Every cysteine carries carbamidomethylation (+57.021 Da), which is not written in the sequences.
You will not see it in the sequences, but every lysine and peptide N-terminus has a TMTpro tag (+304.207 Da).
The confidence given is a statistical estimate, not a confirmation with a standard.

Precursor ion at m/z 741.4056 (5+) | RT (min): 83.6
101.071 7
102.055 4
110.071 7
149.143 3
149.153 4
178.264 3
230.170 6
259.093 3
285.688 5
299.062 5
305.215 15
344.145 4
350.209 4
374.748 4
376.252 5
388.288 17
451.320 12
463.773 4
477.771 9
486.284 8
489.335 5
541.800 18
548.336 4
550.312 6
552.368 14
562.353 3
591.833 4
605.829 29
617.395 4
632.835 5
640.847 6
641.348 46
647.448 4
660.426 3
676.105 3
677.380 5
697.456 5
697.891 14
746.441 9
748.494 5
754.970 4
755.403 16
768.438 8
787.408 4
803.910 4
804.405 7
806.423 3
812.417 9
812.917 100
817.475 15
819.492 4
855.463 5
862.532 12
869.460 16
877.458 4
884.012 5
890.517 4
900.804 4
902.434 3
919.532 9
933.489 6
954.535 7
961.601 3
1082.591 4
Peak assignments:
451.320  y1
552.368  y2
748.494  y4
374.748  y4++
862.532  y5
961.601  y6
697.456  y7++
754.970  y8++
819.492  y9++
884.012  y10++
919.532  y11++
376.252  b1
489.335  b2
617.395  b3
746.441  b4
817.475  b5
954.535  b6
477.771  b6++
1082.591  b7
541.800  b7++
605.829  b8++
641.348  b9++
697.891  b10++
755.403  b11++
812.917  b12++
869.460  b13++
933.489  b14++
647.448  y3-H2O
632.835  b9-NH3++
803.910  b12-H2O++
804.405  b12-NH3++
259.093  internal EE
344.145  internal LDD
548.336  internal DK
677.380  internal EDK
806.423  internal EEDK
101.071  Imm-Q
102.055  Imm-E
110.071  Imm-H
305.215  cleaved tag
Leading candidate: ALQEAHQQALDDLQAEEDKVNT[-18.0106]LTK
Confidence: 0.80
Close rivals: none close

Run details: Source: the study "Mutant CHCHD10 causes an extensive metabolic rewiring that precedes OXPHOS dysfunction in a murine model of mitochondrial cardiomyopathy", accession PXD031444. Derived from Mus musculus. Digestion: trypsin. The spectra come from Orbitrap Fusion Lumos, and fragmentation was by HCD.